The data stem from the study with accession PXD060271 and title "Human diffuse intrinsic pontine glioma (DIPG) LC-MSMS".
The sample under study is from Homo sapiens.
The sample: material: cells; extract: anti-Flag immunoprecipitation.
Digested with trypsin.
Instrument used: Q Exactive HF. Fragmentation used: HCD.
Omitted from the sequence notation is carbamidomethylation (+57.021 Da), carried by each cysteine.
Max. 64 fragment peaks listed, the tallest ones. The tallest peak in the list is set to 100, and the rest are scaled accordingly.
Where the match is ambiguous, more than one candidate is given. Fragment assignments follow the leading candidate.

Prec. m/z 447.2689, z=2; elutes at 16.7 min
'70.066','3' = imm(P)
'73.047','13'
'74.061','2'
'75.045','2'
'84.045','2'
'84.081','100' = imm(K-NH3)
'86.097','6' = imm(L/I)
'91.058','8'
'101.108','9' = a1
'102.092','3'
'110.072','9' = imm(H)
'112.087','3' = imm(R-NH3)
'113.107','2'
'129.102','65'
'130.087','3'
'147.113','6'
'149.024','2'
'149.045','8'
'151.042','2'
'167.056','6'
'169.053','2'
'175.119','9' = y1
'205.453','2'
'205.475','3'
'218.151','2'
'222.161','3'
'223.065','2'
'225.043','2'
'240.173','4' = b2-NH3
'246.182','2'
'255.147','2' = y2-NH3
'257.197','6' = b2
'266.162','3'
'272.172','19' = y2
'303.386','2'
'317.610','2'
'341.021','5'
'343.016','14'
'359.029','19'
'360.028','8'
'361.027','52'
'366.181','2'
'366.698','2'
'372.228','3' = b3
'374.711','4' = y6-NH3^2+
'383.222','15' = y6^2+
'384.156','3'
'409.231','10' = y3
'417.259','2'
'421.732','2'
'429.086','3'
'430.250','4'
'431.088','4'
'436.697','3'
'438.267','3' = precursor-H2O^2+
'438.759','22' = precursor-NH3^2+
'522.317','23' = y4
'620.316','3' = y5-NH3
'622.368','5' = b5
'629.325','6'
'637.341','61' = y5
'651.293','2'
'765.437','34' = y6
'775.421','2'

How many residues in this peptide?
Residues: 7.

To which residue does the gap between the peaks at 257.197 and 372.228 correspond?
The observed gap, 115.031, agrees with the residue mass of aspartate (D), 115.027.

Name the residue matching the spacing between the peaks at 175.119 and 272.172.
The distance between the peaks is 97.053, which fits the residue mass of proline (P), 97.053.

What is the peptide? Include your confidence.
KKDLHPR
Conf.: very high
Other candidates: none

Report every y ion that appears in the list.
y1, y2, y3, y4, y5 and y6.